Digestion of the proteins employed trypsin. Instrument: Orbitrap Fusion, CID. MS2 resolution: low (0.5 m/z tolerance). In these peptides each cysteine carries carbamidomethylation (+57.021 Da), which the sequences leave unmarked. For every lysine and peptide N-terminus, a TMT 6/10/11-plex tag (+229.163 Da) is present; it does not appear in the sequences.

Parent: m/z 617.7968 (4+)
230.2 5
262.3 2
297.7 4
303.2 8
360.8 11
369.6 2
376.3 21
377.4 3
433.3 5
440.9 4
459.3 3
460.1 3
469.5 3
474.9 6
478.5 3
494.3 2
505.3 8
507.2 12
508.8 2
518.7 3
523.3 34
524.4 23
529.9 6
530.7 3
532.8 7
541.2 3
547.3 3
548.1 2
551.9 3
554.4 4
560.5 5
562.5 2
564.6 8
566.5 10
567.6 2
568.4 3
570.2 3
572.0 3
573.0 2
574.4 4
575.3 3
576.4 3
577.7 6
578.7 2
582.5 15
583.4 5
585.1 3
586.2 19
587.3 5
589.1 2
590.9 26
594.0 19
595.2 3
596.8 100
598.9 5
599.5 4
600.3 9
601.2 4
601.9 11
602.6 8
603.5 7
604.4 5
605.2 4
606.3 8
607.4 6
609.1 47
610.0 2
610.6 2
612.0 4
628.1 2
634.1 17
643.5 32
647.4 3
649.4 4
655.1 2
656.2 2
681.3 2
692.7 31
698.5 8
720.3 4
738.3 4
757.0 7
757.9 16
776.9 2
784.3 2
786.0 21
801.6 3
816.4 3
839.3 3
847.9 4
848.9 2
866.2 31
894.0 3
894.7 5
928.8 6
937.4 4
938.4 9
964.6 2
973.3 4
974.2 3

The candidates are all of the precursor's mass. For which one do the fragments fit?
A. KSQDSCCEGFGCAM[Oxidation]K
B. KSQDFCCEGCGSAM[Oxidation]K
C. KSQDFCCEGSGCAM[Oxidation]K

Candidate B, KSQDFCCEGCGSAM[Oxidation]K. The number of matched b and y ions is 12 for A, 19 for B and 15 for C.

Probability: 0.99
Peak annotations: y1 = 376.3; y2 = 523.3; b7++ = 692.7; b9++ = 786.0; b10++ = 866.2; y2-H2O = 505.3; b12++ or y7-NH3 = 938.4; y1 iso1 = 377.4